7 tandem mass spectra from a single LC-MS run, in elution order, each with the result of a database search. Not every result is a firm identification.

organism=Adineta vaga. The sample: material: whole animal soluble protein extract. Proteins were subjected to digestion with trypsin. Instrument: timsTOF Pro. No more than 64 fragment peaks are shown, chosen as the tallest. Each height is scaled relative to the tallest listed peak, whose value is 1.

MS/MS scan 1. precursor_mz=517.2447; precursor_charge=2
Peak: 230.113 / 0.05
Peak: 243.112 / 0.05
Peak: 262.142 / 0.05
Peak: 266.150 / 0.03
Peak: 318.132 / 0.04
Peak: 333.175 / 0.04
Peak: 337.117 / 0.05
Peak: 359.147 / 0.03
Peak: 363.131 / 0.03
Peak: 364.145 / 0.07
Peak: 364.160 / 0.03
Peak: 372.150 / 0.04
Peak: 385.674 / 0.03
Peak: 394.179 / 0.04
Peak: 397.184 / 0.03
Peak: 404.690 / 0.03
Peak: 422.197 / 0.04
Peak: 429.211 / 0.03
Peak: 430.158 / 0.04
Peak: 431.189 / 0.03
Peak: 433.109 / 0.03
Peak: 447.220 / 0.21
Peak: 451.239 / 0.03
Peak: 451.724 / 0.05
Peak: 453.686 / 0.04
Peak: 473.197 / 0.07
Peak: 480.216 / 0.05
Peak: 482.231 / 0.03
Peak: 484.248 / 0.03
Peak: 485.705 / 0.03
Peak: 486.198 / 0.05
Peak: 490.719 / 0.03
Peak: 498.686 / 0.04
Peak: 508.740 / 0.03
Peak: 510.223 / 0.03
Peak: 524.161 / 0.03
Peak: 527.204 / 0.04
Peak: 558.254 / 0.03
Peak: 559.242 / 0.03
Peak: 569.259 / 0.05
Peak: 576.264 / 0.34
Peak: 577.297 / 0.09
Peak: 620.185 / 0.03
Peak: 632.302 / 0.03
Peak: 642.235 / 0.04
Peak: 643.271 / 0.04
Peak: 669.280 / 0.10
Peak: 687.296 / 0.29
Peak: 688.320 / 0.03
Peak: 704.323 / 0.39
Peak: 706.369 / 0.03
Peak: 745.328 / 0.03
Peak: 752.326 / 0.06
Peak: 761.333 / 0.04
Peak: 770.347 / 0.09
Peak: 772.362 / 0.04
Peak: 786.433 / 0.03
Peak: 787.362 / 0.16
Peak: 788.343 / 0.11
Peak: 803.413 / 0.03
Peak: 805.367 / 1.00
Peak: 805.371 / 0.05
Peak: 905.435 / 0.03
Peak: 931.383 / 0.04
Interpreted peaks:
m/z 262.142: y2 +DK
m/z 333.175: y3 +A
m/z 447.220: y4 +N
m/z 576.264: y5 +E
m/z 704.323: y6 +Q
m/z 805.371: y7 +T
m/z 772.362: b7
m/z 429.211: y4-18
m/z 558.254: y5-18
m/z 559.242: y5-17
m/z 687.296: y6-17
m/z 787.362: y7-18
m/z 788.343: y7-17
m/z 394.179: y7-18^2
m/z 569.259: b5-18
m/z 372.150: internal QEN
m/z 430.158: internal ENAD
m/z 473.197: internal TQEN
Candidate: EVTQENADK (99%)
Elemental formula: C41H68N12O19 | Share of listed intensity explained: 42% | Cleavages seen: 6 of 8

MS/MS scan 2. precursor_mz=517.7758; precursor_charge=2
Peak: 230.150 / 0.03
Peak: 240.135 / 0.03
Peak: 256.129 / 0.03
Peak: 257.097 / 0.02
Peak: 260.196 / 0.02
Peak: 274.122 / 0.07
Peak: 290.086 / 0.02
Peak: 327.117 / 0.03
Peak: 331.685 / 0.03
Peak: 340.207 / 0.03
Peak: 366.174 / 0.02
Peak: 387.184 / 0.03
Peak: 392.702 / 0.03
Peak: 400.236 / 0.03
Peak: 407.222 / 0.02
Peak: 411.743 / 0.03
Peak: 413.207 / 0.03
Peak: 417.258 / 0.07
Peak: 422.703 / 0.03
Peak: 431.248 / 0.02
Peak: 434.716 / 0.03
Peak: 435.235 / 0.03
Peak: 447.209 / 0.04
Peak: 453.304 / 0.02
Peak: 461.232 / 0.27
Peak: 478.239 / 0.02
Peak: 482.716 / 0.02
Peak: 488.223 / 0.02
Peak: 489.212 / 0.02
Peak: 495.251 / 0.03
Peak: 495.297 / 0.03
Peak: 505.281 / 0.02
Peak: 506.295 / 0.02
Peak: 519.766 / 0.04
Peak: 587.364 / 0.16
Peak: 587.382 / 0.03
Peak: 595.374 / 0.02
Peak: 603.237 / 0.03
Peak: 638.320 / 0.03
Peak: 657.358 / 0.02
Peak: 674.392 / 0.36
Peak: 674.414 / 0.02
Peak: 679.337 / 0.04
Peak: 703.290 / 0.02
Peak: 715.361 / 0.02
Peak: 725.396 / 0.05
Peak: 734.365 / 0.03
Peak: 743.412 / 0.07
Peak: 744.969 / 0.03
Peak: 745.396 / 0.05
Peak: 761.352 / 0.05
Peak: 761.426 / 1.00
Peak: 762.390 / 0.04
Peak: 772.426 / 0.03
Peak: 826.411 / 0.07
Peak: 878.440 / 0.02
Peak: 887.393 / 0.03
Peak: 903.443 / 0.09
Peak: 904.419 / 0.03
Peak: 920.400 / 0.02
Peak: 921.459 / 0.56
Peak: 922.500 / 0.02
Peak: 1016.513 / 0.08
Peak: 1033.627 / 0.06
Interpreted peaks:
m/z 417.258: y3 +NKR
m/z 587.364: y5 +GL
m/z 674.392: y6 +S
m/z 761.426: y7 +S
m/z 921.459: y8 +C(+57.02)
m/z 461.232: y8^2
m/z 274.122: b2 +IC(+57.02)
m/z 400.236: y3-17
m/z 743.412: y7-18
m/z 903.443: y8-18
Candidate: IC(+57.02)SSGLNKR (95%)
Elemental formula: C41H75N15O14S | Share of listed intensity explained: 61% | Cleavages seen: 5 of 8

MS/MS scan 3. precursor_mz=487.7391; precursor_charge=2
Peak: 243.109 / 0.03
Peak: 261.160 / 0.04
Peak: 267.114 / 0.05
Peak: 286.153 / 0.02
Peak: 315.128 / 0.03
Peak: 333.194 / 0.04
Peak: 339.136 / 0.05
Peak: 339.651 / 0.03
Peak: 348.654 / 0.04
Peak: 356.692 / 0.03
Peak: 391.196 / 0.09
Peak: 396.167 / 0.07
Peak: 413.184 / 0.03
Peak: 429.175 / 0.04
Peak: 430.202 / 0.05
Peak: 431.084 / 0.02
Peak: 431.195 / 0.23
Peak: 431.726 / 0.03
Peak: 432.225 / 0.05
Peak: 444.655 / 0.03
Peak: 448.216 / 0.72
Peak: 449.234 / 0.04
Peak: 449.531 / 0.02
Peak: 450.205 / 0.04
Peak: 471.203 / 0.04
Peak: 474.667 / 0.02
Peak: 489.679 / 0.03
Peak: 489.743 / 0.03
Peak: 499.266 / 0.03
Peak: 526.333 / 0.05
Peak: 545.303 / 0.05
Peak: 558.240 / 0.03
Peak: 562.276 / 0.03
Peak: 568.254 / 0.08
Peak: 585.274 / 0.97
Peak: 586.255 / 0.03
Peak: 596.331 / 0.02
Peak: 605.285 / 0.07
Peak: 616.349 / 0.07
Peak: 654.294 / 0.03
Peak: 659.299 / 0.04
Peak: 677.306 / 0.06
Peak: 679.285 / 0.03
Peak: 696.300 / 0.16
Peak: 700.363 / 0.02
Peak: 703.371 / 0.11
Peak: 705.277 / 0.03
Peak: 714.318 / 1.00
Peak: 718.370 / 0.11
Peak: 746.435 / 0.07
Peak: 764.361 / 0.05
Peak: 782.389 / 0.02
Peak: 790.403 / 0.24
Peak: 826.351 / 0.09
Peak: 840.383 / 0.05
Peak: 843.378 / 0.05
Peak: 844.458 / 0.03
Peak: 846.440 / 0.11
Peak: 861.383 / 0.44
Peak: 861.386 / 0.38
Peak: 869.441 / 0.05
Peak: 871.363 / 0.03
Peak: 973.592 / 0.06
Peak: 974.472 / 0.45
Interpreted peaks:
m/z 333.194: y2 +WK
m/z 448.216: y3 +D
m/z 585.274: y4 +H
m/z 714.318: y5 +E
m/z 861.386: y6 +F
m/z 431.195: y6^2
m/z 261.160: b2 +IF
m/z 430.202: y3-18
m/z 568.254: y4-17
m/z 696.300: y5-18
m/z 348.654: y5-18^2
m/z 843.378: y6-18
m/z 974.472: precursor
Candidate: IFEHDWK (80%)

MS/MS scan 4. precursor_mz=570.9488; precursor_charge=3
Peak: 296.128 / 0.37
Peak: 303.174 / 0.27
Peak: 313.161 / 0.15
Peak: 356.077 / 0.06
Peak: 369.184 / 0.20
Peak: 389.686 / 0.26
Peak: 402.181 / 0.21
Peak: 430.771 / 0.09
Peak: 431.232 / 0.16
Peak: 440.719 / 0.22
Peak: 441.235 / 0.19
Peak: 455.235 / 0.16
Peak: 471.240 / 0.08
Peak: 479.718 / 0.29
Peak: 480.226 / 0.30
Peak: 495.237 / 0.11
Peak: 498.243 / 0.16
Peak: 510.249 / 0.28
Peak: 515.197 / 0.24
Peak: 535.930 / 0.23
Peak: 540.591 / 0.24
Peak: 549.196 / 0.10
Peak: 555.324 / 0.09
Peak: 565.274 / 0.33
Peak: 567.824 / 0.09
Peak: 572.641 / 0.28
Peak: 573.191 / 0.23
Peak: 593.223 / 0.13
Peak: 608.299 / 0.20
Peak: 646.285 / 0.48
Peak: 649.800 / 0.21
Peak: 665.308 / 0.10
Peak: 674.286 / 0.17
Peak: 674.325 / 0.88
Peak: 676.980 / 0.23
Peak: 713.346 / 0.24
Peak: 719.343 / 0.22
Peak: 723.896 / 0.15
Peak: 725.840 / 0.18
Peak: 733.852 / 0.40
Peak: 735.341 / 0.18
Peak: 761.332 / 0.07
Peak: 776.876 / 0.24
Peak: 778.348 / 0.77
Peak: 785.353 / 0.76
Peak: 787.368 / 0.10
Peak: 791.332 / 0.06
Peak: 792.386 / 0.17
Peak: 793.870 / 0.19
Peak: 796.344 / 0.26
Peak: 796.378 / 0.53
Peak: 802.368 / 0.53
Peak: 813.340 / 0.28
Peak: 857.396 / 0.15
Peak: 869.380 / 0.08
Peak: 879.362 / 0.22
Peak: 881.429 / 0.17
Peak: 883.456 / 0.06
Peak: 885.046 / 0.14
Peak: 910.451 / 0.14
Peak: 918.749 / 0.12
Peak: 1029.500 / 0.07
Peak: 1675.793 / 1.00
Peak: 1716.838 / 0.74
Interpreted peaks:
m/z 303.174: y2 +QR
m/z 431.232: y3 +Q
m/z 674.325: y5 +NE
m/z 802.368: y6 +Q
m/z 1029.500: y8 +NI
m/z 649.800: y11^2 +PDG
m/z 313.161: b5^2
m/z 796.378: b7 +GN
m/z 455.235: b8^2 +I
m/z 785.353: y6-17
m/z 719.343: y12-17^2
m/z 665.308: b6-17
m/z 778.348: b7-18
m/z 389.686: b7-18^2
m/z 510.249: b9-18^2
m/z 565.274: precursor-17^3
m/z 369.184: internal RPD
Candidate: QQRPDGNIQNEQQR (95%)
Elemental formula: C67H111N27O26 | Share of listed intensity explained: 37% | Cleavages seen: 8 of 13

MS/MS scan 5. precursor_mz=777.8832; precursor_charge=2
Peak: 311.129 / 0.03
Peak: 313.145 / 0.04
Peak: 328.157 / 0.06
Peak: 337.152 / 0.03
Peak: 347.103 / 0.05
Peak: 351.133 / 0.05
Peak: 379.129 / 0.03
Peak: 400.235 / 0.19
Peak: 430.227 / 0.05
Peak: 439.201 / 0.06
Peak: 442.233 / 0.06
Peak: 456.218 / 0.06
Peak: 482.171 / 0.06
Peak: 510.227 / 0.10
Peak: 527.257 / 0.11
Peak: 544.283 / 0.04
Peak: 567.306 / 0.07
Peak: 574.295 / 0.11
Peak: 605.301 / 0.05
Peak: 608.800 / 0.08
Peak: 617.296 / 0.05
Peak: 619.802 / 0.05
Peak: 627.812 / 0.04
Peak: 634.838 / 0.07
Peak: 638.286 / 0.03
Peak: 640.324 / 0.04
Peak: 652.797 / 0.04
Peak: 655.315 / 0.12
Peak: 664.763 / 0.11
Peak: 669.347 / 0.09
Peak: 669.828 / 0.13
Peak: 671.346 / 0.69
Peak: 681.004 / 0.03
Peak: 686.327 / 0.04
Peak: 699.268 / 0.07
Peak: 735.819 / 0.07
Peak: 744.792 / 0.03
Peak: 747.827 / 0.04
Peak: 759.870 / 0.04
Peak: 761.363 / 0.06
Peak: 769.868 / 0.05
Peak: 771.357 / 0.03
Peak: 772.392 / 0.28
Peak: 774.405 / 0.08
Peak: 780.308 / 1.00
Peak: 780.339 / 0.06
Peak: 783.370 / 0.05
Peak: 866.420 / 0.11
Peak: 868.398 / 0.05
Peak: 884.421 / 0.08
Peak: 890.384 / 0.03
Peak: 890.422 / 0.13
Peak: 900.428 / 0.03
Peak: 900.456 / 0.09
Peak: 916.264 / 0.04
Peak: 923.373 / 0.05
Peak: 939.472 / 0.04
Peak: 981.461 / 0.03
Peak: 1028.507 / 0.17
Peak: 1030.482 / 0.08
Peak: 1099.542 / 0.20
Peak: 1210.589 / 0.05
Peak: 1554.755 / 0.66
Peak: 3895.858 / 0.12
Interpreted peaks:
m/z 900.456: y7
m/z 1028.507: y8 +Q
m/z 1099.542: y9 +A
m/z 456.218: b5
m/z 527.257: b6 +A
m/z 655.315: b7 +Q
m/z 510.227: b6-17
m/z 638.286: b7-17
m/z 1554.755: precursor
Candidate: IGNNGAQYLNDTFK (60%)

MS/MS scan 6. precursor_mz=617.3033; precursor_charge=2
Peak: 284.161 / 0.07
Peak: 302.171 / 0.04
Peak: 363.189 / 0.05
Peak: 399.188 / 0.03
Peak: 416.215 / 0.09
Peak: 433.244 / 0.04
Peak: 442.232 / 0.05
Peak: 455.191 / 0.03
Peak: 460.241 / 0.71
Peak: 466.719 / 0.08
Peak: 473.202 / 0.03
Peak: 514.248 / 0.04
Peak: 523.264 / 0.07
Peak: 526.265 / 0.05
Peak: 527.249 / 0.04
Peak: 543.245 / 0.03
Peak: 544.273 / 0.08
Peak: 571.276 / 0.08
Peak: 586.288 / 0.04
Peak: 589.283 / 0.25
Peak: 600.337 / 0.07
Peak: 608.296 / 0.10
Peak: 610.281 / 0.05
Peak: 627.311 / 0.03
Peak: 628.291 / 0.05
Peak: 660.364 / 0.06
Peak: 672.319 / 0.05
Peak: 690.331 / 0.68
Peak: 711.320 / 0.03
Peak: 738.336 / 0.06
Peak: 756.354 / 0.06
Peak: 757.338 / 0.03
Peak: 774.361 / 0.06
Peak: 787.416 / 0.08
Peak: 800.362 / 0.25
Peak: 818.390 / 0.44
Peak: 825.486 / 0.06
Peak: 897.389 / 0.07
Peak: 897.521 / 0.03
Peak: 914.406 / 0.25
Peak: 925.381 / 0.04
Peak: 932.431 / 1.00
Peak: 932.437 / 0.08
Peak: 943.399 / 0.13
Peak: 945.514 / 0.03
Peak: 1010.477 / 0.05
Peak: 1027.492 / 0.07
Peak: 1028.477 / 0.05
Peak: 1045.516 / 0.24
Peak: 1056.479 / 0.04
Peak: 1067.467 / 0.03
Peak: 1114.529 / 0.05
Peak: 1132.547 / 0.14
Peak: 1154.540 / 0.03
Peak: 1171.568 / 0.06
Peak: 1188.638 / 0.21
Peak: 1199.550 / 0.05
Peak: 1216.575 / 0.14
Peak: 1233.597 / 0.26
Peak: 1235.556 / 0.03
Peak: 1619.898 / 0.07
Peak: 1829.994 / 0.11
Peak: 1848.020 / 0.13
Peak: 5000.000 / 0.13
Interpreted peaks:
m/z 363.189: y3 +ESK
m/z 460.241: y4 +P
m/z 589.283: y5 +E
m/z 690.331: y6 +T
m/z 818.390: y7 +Q
m/z 416.215: b4
m/z 544.273: b5 +Q
m/z 774.361: b7 +TE
m/z 442.232: y4-18
m/z 571.276: y5-18
m/z 672.319: y6-18
m/z 399.188: b4-17
m/z 526.265: b5-18
m/z 527.249: b5-17
m/z 627.311: b6-18
m/z 628.291: b6-17
m/z 756.354: b7-18
m/z 757.338: b7-17
m/z 608.296: precursor-18^2
m/z 1233.597: precursor
Candidate: QVSTQTEPESK (75%)

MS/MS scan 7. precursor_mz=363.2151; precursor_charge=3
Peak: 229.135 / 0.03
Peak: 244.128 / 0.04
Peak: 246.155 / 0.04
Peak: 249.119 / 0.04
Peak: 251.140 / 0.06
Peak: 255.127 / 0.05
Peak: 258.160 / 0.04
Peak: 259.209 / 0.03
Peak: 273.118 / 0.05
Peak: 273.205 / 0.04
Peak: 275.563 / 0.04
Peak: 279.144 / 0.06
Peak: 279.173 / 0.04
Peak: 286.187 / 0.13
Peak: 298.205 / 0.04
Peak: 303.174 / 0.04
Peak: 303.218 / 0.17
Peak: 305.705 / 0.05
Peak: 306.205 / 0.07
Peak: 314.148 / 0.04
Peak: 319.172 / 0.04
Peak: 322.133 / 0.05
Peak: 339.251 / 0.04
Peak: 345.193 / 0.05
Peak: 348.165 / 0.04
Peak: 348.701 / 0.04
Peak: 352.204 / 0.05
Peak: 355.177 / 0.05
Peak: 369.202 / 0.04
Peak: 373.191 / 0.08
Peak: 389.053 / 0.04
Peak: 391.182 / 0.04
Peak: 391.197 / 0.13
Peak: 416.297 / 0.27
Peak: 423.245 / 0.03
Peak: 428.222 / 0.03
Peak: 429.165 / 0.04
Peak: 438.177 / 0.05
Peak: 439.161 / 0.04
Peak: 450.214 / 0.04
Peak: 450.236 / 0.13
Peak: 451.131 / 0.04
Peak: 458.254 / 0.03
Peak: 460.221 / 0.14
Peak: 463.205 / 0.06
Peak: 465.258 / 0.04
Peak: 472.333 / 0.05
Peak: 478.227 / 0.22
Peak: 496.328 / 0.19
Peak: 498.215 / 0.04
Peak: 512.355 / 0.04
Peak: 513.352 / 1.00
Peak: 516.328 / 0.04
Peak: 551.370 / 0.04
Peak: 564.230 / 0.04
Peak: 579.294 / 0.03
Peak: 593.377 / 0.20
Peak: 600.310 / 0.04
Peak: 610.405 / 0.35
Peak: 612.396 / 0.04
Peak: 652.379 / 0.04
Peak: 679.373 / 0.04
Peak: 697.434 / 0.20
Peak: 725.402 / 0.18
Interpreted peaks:
m/z 303.218: y2 +KR
m/z 416.297: y3 +I
m/z 513.352: y4 +P
m/z 610.405: y5 +P
m/z 305.705: y5^2
m/z 697.434: y6 +S
m/z 244.128: b2 +DK
m/z 391.197: b3 +F
m/z 478.227: b4 +S
m/z 286.187: y2-17
m/z 496.328: y4-17
m/z 593.377: y5-17
m/z 373.191: b3-18
m/z 460.221: b4-18
m/z 279.144: b5-18^2
m/z 450.236: a4
Candidate: DKFSPPIKR (95%)
Elemental formula: C50H82N14O13 | Share of listed intensity explained: 61% | Cleavages seen: 6 of 8